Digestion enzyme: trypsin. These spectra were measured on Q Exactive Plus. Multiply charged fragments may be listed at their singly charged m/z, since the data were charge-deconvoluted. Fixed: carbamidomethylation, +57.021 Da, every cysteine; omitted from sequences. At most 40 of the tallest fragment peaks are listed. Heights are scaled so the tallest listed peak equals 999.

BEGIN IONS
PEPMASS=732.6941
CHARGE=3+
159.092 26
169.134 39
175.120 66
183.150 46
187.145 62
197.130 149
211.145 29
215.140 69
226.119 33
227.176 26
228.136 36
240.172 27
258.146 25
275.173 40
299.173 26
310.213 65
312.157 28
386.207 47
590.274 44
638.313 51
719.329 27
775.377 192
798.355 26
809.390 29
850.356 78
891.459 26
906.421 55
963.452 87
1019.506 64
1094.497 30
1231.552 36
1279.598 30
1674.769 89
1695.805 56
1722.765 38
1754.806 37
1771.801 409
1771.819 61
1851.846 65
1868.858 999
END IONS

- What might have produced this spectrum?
  LTLPPGATVDHMLMEADEQK
Confidence: 0.99

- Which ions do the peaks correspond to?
  183.150 -> internal-LP-28; 187.145 -> a2; 197.130 -> b2-18; 211.145 -> internal-LP; 215.140 -> b2; 226.119 -> internal-PGA; 258.146 -> y2-17; 275.173 -> y2; 310.213 -> b3-18; 386.207 -> y3-18; 590.274 -> y5; 719.329 -> y6; 850.356 -> y7; 963.452 -> y8; 1094.497 -> y9; 1231.552 -> y10; 1674.769 -> y15; 1754.806 -> y16-17; 1771.801 -> y16; 1851.846 -> y17-17; 1868.858 -> y17

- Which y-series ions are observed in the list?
  y2, y5, y6, y7, y8, y9, y10, y15, y16 and y17.

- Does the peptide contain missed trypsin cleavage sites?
  None present.

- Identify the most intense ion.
  m/z 1868.858, ion y17, the last 17 residues (PPGATVDHMLMEADEQK), charge 1+.

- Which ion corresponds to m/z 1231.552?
  The ion y10 accounts for m/z 1231.552: the last 10 residues (HMLMEADEQK), charge 1+.